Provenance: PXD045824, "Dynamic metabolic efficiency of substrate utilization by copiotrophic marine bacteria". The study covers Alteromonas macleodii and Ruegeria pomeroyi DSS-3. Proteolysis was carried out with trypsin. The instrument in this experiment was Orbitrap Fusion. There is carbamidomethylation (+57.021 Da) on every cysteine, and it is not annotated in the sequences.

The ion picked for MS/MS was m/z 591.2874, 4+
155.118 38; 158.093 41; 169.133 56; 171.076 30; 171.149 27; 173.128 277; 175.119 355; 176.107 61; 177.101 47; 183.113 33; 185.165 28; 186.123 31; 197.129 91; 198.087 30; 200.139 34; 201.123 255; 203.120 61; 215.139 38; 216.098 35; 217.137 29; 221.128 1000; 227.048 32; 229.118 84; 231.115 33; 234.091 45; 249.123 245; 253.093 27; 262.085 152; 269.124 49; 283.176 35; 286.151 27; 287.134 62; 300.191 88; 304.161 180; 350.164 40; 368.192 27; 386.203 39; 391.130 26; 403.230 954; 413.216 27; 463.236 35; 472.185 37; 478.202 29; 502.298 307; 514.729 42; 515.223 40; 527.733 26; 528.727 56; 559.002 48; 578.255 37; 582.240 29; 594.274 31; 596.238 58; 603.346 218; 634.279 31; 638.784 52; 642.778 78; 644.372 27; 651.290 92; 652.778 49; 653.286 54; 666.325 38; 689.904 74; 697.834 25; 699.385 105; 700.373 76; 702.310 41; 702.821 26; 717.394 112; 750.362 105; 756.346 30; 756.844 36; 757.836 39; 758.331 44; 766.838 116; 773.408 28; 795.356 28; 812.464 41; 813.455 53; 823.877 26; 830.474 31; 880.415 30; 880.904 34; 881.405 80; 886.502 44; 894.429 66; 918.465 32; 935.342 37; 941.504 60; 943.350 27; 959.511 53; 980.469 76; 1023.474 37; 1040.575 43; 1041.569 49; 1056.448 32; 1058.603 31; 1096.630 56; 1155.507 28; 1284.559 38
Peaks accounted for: 158.093 y1-NH3, 173.128 int(TV-CO), 175.119 y1, 183.113 int(TV-H2O), 186.123 int(GK), 198.087 int(NT-H2O), 201.123 int(TV), 216.098 int(NT), 221.128 a2, 229.118 int(VE), 231.115 b2-H2O, 234.091 int(TC-CO), 249.123 b2, 253.093 int(DH), 262.085 int(TC), 286.151 y2-H2O, 287.134 y2-NH3, 300.191 int(TVV), 304.161 y2, 386.203 y3-NH3, 391.130 int(TCE), 403.230 y3, 502.298 y4, 596.238 b10^2, 603.346 y5, 652.778 b11^2, 699.385 y6-H2O, 700.373 y6-NH3, 702.310 b12^2, 717.394 y6, 757.836 b13-H2O^2, 758.331 b13-NH3^2, 766.838 b13^2, 812.464 y7-H2O, 813.455 y7-NH3, 830.474 y7, 880.415 b15^2, 918.465 y16-NH3^2, 941.504 y8-H2O, 959.511 y8, 980.469 b17^2, 1040.575 y9-H2O, 1041.569 y9-NH3, 1058.603 y9
Match: TFTCEDGKDHLVEINTVVER (0.99)
Chemical formula: C100H160N28O36S
Theoretical neutral mass: 2361.1271 Da
Bonds covered: 11 of 19
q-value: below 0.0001
Protein match: Polyhydroxyalkanoate depolymerase, intracellular (phaZ, Q5LTW9)
Position in protein: 68-87
Order not fixed by the main ion series: T1-F2, T3-H10